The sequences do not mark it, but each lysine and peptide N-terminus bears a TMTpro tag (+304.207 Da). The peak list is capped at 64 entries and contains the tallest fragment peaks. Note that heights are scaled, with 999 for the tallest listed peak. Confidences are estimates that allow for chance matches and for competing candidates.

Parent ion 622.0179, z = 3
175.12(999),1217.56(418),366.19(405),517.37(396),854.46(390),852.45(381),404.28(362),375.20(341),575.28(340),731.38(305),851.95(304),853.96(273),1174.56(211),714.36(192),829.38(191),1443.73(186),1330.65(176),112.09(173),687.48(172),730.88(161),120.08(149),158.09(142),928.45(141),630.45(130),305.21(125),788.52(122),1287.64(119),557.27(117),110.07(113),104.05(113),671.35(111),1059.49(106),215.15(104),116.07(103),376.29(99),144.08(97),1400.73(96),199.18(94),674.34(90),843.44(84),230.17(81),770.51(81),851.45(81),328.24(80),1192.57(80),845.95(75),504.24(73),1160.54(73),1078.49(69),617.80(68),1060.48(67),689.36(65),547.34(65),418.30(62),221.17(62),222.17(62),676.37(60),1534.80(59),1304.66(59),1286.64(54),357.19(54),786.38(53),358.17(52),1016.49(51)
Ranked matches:
* VLIGTMVDRAEAER, very strong
Modified residues: only the fixed ones
Theoretical neutral mass: 1863.0209 Da
Error: +5.9 ppm
Protein match: Argininosuccinate lyase (Asl, Q91YI0)
Taxon: Mus musculus
Measured neutral mass: 1863.032 Da
Order not fixed by the main ion series: M6-D8, A12-E13
Ion assignments: {"immonium M": 104.05, "immonium R-NH3": 112.09, "y1-NH3": 158.09, "y1": 175.12, "intact tag": 305.21, "y3-H2O": 357.19, "y3-NH3": 358.17, "y6(2+)": 366.19, "y3": 375.20, "a1": 376.29, "b1": 404.28, "y4": 504.24, "b2": 517.37, "y5-H2O": 557.27, "y5": 575.28, "y11(2+)": 617.80, "b3": 630.45, "y12(2+)": 674.34, "b4": 687.48, "y6-NH3": 714.36, "y13(2+)": 730.88, "y6": 731.38, "b5-H2O": 770.51, "b5": 788.52, "y7-NH3": 829.38, "y8-NH3": 928.45, "y9-NH3": 1059.49, "y10-NH3": 1160.54, "y11-NH3": 1217.56, "y12-NH3": 1330.65, "y13-NH3": 1443.73}

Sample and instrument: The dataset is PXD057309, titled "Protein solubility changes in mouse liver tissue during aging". Species of origin: Mus musculus. Sample details: run type: fraction series; material: liver; fraction: 48. Peptides were produced with trypsin as the protease. The fragmentation method was HCD, and the measurements were made on Orbitrap Exploris 480.